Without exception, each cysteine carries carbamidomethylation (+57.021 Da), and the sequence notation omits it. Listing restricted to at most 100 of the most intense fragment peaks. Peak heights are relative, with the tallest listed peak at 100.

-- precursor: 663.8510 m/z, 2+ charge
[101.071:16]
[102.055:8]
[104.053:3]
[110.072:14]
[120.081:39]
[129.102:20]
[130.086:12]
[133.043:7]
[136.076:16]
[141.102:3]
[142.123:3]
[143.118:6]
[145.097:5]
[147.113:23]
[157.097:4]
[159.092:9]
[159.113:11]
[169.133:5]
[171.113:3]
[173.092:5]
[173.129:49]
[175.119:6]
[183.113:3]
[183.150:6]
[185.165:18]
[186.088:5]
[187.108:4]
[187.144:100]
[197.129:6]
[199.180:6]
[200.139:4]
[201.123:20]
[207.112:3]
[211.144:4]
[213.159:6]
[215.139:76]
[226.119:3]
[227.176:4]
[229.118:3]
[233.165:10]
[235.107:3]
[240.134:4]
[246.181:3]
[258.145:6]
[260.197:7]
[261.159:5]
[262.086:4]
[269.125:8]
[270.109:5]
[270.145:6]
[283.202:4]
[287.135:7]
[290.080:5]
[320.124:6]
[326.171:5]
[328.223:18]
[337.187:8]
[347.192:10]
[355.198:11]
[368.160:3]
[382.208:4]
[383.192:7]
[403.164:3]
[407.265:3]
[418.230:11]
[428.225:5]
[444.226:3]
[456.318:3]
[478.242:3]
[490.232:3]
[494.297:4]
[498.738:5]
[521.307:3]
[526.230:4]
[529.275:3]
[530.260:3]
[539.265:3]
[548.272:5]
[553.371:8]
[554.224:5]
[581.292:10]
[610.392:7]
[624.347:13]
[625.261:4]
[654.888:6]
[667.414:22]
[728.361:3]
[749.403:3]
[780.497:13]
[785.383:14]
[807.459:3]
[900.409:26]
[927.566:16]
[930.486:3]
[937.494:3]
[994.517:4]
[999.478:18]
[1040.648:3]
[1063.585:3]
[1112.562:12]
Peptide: TLLVDGFYAAEK
ID confidence: very strong
Alternatives: nothing close
Calculated monoisotopic mass: 1325.6867 Da; Precursor mass error: +0.5 ppm; Share of listed intensity explained: 51%; Protein: Trimethyllysine dioxygenase, mitochondrial (tmlhe, A0A8P4FWU6); Organism: Dicentrarchus labrax
Ions assigned: {"immonium E": 102.06, "immonium F": 120.08, "y1-H2O": 129.10, "y1-NH3": 130.09, "immonium Y": 136.08, "y1": 147.11, "internal LV-CO": 185.17, "a2": 187.14, "b2-H2O": 197.13, "internal LL-CO": 199.18, "internal YA-CO": 207.11, "internal LV": 213.16, "b2": 215.14, "internal LL": 227.18, "internal YA": 235.11, "y2-H2O": 258.15, "internal DGF": 320.12, "b3": 328.22, "y3": 347.19, "internal GFY": 368.16, "y4": 418.23, "y10-NH3^2+": 548.27, "y5": 581.29, "y6": 728.36, "y7": 785.38, "y8": 900.41, "y9": 999.48, "y10": 1112.56}
Probably co-isolated: QGTIFLGGPPLVK/2 at m/z 663.89, with b2 186.09, y2 246.18, b3 287.14, y4 456.32, y5 553.37, y6 610.39, y7 667.41, y8 780.50, y9 927.57, y10 1040.65

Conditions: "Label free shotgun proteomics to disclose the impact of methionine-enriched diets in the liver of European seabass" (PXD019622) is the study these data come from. The sample was obtained from Dicentrarchus labrax. Sample details: material: liver; time: 85 days of feeding. Protease: trypsin. The instrument in this experiment was Q Exactive.